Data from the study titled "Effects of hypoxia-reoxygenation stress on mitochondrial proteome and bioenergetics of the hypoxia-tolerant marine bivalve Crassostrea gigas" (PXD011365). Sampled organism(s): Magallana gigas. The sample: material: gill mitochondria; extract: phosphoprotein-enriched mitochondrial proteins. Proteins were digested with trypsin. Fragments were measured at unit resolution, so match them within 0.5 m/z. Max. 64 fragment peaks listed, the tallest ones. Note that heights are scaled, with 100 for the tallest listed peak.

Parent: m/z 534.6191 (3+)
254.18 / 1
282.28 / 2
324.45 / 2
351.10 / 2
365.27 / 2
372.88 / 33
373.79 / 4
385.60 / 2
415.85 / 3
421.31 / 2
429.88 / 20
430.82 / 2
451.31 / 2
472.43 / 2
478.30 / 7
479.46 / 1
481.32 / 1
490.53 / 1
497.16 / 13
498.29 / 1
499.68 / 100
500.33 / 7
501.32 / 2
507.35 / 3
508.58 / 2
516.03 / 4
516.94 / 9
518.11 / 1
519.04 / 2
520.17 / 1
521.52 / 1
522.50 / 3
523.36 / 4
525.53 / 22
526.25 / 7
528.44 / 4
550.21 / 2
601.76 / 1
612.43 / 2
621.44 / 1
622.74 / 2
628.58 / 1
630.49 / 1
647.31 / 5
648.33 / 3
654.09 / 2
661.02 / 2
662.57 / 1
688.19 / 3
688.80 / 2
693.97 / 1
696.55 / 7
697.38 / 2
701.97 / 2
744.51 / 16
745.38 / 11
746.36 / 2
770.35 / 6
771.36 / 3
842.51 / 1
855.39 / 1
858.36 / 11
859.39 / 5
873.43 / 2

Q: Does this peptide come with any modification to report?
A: The answer is no.

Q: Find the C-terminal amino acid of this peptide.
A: Arginine, R.

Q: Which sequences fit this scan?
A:
  LPAPHNVEPPVFER	very strong, 99%

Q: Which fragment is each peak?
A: y5 at 647.31 | y6 +P at 744.51 | y6++ at 372.88 | y11++ at 661.02 | y12++ +A at 696.55 | y13+++ +P at 497.16 | b7++ at 365.27 | b8 +E at 858.36 | b8++ at 429.88 | y5 isotope at 648.33 | b8 isotope at 859.39

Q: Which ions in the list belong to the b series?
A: b7 and b8.